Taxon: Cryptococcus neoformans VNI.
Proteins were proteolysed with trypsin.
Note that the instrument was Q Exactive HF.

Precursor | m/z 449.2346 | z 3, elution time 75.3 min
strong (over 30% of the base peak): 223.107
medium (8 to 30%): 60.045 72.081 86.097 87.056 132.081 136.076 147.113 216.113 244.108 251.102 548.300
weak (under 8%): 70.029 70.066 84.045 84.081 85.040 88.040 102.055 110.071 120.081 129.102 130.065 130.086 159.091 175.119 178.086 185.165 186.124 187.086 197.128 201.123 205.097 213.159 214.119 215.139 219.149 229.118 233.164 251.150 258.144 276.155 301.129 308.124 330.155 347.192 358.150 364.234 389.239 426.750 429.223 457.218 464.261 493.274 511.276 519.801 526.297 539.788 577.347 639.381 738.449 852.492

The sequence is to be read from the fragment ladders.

The precursor, m/z 449.2346 with charge state 3+, has neutral mass 1344.682 Da.

Reading from the C-terminal end, the y series starts at water plus a proton (19.018):
y1 147.113: +128.095 = K
y2 276.155: +129.042 = E
y3 389.239: +113.084 = L/I
y4 526.297: +137.058 = H
y5 639.381: +113.084 = L/I
y6 738.449: +99.068 = V
y7 852.492: +114.043 = N
From the final y ion to the full peptide (MH+): 493.20 = a gap, not read here

b ions, from the N-terminus, starting at a proton (1.007):
b2 251.102: +250.095 = a mass that would fit S + Y
b3 308.124: +57.022 = G

b 308.124 plus y 852.492 differs from the neutral mass plus two protons by 186.08 = W

Combined: <gap 250.095>GWNVLHLEK. These steps give only the mass of each gap. Read L as L or I.

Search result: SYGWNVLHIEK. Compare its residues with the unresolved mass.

250.095 = SY (calculated 250.095)
The peptide's calculated mass is 1344.683 Da.

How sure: 0.99
Matched peaks:
- a1, 60.045
- imm. V, 72.081
- imm. E-H2O, 84.045
- imm. K-NH3, 84.081
- imm. L/I, 86.097
- imm. N, 87.056
- imm. E, 102.055
- imm. H, 110.071
- y1-H2O, 129.102
- y1-NH3, 130.086
- imm. Y, 136.076
- y1, 147.113
- imm. W, 159.091
- internal-VL-CO, 185.165
- internal-NV-CO, 186.124
- internal-VL, 213.159
- internal-NV, 214.119
- internal-GW-CO, 216.113
- a2, 223.107
- internal-GW, 244.108
- b2, 251.102
- internal-LH, 251.150
- y2-H2O, 258.144
- y2, 276.155
- internal-WN, 301.129
- b3, 308.124
- internal-GWN, 358.150
- internal-LHI, 364.234
- y3, 389.239
- y7(2+), 426.750
- internal-GWNV, 457.218
- internal-NVLH, 464.261
- internal-LHIE, 493.274
- y8-NH3(2+), 511.276
- y4, 526.297
- y9-NH3(2+), 539.788
- y9(2+), 548.300
- y5, 639.381
- y6, 738.449
- y7, 852.492